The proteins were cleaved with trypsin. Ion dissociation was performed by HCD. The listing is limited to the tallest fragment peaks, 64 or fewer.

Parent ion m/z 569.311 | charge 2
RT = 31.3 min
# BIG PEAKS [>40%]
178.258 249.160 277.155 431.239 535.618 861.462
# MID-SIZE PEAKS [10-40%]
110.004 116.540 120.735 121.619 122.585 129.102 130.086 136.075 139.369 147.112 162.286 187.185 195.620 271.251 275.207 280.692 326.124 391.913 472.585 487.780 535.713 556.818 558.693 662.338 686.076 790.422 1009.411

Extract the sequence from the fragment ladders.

The precursor ion (m/z 569.311, charge 2+) has a neutral mass of 1136.607 Da.

Reading from the C-terminal end, the y series starts at water plus a proton (19.018):
y1 147.112: +128.094 = K
y2 275.207: +128.095 = K
y 662.338: +387.131 = a stretch that the mass alone does not identify
y 790.422: +128.084 = K
y 861.462: +71.040 = A
Difference between MH+ and the last y ion: 276.15 = tentatively L/I + Y, order unknown

These singly charged ions give only part of the sequence: [276.15 Da]AK[387.131 Da]KK.

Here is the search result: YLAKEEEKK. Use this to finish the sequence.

276.15: YL, 276.147 by calculation
387.131: EEE, 387.128 by calculation
The whole peptide comes to 1136.608 Da, against 1136.607 measured.

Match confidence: confident
Explained peaks:
y1: 147.112
y2: 275.207
y5: 662.338
y6: 790.422
y7: 861.462
y7^2: 431.239
y8^2: 487.780
b2: 277.155
y1-18: 129.102
y1-17: 130.086
a2: 249.160
Imm-Y: 136.075